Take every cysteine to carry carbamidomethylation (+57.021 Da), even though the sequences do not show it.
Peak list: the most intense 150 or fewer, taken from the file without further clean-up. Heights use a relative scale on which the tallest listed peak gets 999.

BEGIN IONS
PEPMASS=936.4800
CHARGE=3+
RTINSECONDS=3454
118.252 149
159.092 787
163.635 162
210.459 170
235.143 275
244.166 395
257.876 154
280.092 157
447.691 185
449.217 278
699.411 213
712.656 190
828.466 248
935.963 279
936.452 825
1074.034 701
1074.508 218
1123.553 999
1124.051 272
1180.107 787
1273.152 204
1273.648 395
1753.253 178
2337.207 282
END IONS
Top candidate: YVWLVYEQDR[+14.0157]PLKCDEPILSNR 0.10; alternatively YVWLVYE[+14.0157]QDRPLKCDEPILSNR 0.10; alternatively YVWLVYEQD[+14.0157]RPLKCDEPILSNR 0.05; alternatively YVWLVYEQDRPLKCD[+14.0157]EPILSNR 0.05
Annotated peaks, taking the likeliest candidate: imm W = 159.092, a2 = 235.143, b3 = 449.217, y6 = 699.411, y7 = 828.466, y17 2+ = 1074.034, y18 2+ = 1123.553, y18 2+ M+1 = 1124.051, y19 2+ = 1180.107, y20 2+ = 1273.152, y20 2+ M+1 = 1273.648

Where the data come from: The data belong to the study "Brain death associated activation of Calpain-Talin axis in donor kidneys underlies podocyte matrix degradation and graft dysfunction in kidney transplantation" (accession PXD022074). The sample analysed here came from Homo sapiens. Sample details: run type: fraction series; material: kidney cortex biopsy, pooled; fraction: gel slice 20. Digestion protease: trypsin. Instrument | Q Exactive HF.